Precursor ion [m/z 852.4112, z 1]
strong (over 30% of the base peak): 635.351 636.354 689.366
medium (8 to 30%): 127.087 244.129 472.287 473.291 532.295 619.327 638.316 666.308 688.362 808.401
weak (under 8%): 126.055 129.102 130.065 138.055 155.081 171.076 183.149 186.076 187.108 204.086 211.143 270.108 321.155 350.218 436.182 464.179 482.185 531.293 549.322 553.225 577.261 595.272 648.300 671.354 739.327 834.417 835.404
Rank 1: LPDGPDAPA
Assignment confidence: 90%
Also possible: none found
PTMs: none
Calculated monoisotopic mass: 851.4025 Da
Intensity explained: 15%
Taxon: Homo sapiens
Neutral mass: 851.404 Da
Marked peaks:
638.316  a7
666.308  b7
187.108  y2
595.272  b6
183.149  a2
739.327  y8
648.300  b7-H2O
577.261  b6-H2O
211.143  b2

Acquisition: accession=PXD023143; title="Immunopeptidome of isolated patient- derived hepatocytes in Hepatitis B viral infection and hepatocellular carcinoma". Taxonomy: Homo sapiens. Recorded for this sample: extract: HLA-I bound peptides (immunoprecipitation). Proteolytic digestion was not part of the sample preparation. The peptide ions were fragmented by HCD; the mass spectrometer was Orbitrap Fusion Lumos.